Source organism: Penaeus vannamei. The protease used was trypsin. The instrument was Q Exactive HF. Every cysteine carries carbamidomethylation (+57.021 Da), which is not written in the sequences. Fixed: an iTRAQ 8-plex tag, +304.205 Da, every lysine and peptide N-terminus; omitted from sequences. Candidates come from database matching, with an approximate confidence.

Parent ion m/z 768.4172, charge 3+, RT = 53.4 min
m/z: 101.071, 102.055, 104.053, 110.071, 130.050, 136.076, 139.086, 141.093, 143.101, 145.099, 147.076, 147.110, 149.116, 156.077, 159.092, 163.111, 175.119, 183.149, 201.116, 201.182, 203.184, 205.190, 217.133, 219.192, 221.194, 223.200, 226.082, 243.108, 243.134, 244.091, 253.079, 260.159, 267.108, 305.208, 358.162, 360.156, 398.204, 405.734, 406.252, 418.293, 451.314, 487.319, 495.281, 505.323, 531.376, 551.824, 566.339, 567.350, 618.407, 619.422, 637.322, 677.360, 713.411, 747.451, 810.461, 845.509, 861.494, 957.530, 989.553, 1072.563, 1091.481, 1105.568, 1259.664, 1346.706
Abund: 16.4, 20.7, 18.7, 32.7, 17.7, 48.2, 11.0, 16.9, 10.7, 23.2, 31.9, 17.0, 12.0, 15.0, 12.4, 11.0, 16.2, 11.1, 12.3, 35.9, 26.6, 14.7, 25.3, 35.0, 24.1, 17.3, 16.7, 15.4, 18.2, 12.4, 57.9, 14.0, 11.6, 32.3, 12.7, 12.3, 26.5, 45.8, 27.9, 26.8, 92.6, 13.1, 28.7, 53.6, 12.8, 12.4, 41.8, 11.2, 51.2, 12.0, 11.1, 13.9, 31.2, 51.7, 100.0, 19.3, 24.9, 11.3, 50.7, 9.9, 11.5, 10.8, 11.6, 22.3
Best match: TVLENQLEDFPFDK
Assignment confidence: 99%
Modified residues: only the fixed ones | Formula: C91[13C]14H163N23[15N]2O32 | Calculated mass: 2302.2306 Da | Precursor mass error: -0.4 ppm | Matched intensity: 42% | Cleavages seen: 12 of 13 | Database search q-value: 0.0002 | Measured neutral mass: 2302.230 Da | Residues whose order the peaks leave open: L7-E8
Explained peaks: 451.314 = y1; 566.339 = y2; 713.411 = y3; 810.461 = y4; 405.734 = y4 2+; 957.530 = y5; 1072.563 = y6; 406.252 = b1; 505.323 = b2; 618.407 = b3; 747.451 = b4; 861.494 = b5; 989.553 = b6; 1346.706 = b9; 487.319 = b2-H2O; 101.071 = immonium Q; 102.055 = immonium E